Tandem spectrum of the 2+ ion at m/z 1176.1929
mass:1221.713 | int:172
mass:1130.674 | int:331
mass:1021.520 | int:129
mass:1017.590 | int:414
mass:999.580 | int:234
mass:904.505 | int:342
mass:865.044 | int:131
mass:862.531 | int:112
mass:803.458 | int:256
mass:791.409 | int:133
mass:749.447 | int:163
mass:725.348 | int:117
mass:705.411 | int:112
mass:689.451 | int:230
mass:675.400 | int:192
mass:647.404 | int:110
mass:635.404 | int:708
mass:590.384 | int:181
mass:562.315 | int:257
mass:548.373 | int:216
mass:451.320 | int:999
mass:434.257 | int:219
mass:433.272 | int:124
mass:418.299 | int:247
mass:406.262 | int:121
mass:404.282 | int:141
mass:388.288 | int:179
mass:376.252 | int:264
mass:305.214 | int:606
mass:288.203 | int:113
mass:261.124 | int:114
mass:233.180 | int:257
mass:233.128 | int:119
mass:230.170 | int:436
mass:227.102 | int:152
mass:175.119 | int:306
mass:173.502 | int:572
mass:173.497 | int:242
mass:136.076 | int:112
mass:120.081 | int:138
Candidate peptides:
1. (tmtpro)-EQLQTLIPYVLNPSK(tmtpro): 99%
Mods: a TMTpro tag on the N-terminus and a TMTpro tag on K15; Formula: C96[13C]14H181N21[15N]4O30; Theoretical neutral mass: 2350.3757 Da; Mass error: -1.9 ppm; Matched intensity: 56%; Bond coverage: 11 of 14; Neutral mass: 2350.371 Da
Explained peaks: 136.076 -> imm. Y | 233.128 -> internal PY-CO | 261.124 -> internal PY | 305.214 -> tag ion | 406.262 -> a1 | 434.257 -> b1 | 451.320 -> y1 | 562.315 -> b2 | 635.404 -> y3 | 647.404 -> a3 | 675.400 -> b3 | 749.447 -> y4 | 803.458 -> b4 | 862.531 -> y5 | 904.505 -> b5 | 999.580 -> b6-H2O | 1017.590 -> b6 | 1130.674 -> b7 | 1221.713 -> y8

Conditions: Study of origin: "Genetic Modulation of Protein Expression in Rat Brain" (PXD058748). The sample originates from Rattus norvegicus. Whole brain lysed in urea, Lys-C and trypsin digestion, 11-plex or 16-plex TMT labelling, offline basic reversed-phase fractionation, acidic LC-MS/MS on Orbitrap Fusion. The protease here was trypsin. Instrument: Orbitrap Fusion (fragmentation by HCD).